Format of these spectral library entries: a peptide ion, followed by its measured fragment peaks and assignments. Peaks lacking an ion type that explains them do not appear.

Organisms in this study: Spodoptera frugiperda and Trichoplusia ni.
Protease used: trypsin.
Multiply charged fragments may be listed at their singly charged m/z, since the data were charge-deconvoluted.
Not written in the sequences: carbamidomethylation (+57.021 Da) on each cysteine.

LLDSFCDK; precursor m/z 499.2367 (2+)
	199.181   100 [a2]
	120.081   60 [Imm-F]
	771.297   57 [y6]
	422.172   40 [y3]
	129.103   38 [y1-H2O]
	147.113   31 [y1]
	262.140   28 [y2]
	656.271   27 [y5]
	332.124   21 [internal DSF-H2O]
	884.385   20 [y7]
	130.087   19 [y1-NH3]
	227.176   16 [b2]
	133.043   15 [Imm-C(cam)]
	569.239   14 [y4]
	276.065   12 [internal CD]
	350.133   6 [internal DSF]
	203.066   5 [internal DS]
Estimated confidence: 99%

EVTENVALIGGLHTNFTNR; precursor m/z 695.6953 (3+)
	1116.553   100 [y10]
	110.071   92 [Imm-H]
	201.123   83 [a2]
	1229.638   62 [y11]
	120.081   54 [Imm-F]
	175.119   49 [y1]
	889.425   44 [y7]
	752.367   29 [y6]
	1342.720   28 [y12]
	231.097   24 [internal TE]
	157.133   22 [internal AL-CO]
	345.139   21 [internal TEN]
	229.118   20 [b2]
	312.153   18 [b3-H2O]
	285.157   17 [internal NVA]
	185.128   17 [internal AL]
	223.155   17 [internal LH-CO]
	1059.533   17 [y9]
	214.118   16 [internal NV]
	186.123   15 [internal NV-CO]
	1098.542   15 [y10-H2O]
	244.092   14 [internal EN]
	211.107   14 [b2-H2O]
	871.414   13 [y7-H2O]
	203.103   13 [internal TE-CO]
	251.150   12 [internal LH]
	171.113   11 [internal VA]
	213.088   10 [internal TE-H2O]
	654.311   9 [b6-H2O]
	1413.765   9 [y13]
Estimated confidence: 99%